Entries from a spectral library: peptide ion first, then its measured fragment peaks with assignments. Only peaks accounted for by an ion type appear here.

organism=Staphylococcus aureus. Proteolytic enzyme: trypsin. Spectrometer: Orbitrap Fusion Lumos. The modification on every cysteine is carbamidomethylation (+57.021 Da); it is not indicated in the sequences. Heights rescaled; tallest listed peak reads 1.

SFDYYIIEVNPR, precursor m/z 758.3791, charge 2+
727.407;1.000 <y(6)>
840.500;0.907 <y(7)>
350.134;0.841 <b(3)>
207.112;0.514 <a(2)>
1003.543;0.503 <y(8)>
235.107;0.343 <b(2)>
386.213;0.332 <y(3)>
136.076;0.234 <Y immonium>
175.118;0.221 <y(1)>
120.081;0.190 <F immonium>
Certainty: 99%

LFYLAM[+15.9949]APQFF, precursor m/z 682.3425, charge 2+
120.080;1.000 <F immonium>
166.086;0.403 <y(1)>
313.155;0.380 <y(2)>
261.159;0.377 <b(2)>
538.267;0.326 <y(4)>
226.118;0.315 <PQ internal>
826.413;0.281 <b(7)>
233.164;0.177 <a(2)>
136.076;0.150 <Y immonium>
441.210;0.128 <y(3)>
Certainty: 99%